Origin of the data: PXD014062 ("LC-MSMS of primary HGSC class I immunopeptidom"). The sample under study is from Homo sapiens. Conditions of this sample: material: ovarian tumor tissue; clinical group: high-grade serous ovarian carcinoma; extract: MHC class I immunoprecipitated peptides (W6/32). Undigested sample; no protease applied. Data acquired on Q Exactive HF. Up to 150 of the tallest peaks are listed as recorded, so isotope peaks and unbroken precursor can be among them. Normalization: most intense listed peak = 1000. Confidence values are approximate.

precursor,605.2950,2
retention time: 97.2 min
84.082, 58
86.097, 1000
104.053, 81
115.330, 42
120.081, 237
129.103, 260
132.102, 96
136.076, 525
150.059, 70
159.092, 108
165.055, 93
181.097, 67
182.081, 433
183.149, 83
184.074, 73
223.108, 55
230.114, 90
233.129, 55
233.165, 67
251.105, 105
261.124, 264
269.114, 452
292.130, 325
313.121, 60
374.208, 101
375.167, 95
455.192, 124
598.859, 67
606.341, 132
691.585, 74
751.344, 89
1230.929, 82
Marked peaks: 182.081 y1; 269.114 y2; 292.130 b2; 455.192 b3; 251.105 y2-H2O; 233.129 internal PY-CO; 261.124 internal PY; 374.208 internal YLP; 86.097 imm(L/I); 136.076 imm(Y)
Putative IDs:
1) YQYLPYISY, probability 0.95
PTMs: none; Explained intensity: 62%; Protein match: WD repeat-containing protein 81 (WDR81, Q562E7); Protein positions: 1313-1321; Measured neutral mass: 1208.575 Da